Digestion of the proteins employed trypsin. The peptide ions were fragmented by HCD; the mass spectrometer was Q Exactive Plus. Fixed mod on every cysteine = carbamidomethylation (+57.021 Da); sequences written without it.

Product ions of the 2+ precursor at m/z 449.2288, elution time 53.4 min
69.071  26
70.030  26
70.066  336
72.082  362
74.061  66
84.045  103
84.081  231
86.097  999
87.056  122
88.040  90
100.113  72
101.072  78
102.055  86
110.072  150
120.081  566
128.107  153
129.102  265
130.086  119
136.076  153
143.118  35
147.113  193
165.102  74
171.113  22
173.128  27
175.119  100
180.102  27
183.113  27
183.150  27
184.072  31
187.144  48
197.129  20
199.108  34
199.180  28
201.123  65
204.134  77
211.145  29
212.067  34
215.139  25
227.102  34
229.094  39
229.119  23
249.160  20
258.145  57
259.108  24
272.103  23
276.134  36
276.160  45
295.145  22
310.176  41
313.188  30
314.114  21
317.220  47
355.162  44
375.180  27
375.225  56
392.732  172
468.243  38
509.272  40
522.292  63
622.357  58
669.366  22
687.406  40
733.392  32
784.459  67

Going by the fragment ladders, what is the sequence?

The neutral mass is 896.443 Da for the 2+ precursor at m/z 449.2288.

From a start of water plus a proton (19.018), the y ions read from the C-terminal end:
y1 147.113: +128.095 = K
y2 276.160: +129.047 = E
y3 375.225: +99.065 = V
y4 522.292: +147.067 = F
y5 669.366: +147.074 = F
What remains between the final y ion and the whole peptide (MH+)? 228.08 = a gap (could be M + P, or N + N, in either order)

Sequence with mass gaps: [228.08 Da]FFVEK.

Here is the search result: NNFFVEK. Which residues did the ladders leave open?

NN accounts for the 228.08 gap (calc. 228.086).
The peptide's calculated mass is 896.439 Da.

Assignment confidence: 0.99
Identified fragments: {"imm V": 72.08, "imm E-H2O": 84.05, "imm K-NH3": 84.08, "a1": 87.06, "imm E": 102.06, "imm F": 120.08, "y1-H2O": 129.10, "y1-NH3": 130.09, "y1": 147.11, "b2-NH3": 212.07, "b2": 229.09, "y2-H2O": 258.15, "y2": 276.16, "y3": 375.23, "y4": 522.29, "y5": 669.37}